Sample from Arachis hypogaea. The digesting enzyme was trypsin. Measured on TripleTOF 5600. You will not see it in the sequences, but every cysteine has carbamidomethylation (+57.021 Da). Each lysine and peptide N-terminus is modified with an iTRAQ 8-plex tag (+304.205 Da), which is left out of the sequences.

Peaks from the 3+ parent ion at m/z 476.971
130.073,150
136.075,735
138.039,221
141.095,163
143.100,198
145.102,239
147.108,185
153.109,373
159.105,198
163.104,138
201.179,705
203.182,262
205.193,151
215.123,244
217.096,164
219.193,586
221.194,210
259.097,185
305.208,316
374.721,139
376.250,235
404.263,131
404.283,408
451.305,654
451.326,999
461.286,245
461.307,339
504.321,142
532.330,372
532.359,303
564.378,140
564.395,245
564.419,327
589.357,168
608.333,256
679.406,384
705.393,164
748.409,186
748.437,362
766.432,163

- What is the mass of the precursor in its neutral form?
  Take the m/z, subtract 1.00728, multiply what remains by 3, and you get 1427.891 Da.

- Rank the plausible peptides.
  VGAFSVLK (confidence 0.99)

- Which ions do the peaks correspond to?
  404.28: b(1)
451.33: y(1)
461.31: b(2)
504.32: y(7)-H2O++
532.33: b(3)
564.40: y(2)
679.41: b(4)
748.44: b(5)-H2O
766.43: b(5)

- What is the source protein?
  Cullin-associated NEDD8-dissociated protein 1 (Ahy_A01g000611, A0A445EL13), residues 443 to 450; it is shared, with other genes numbering 1.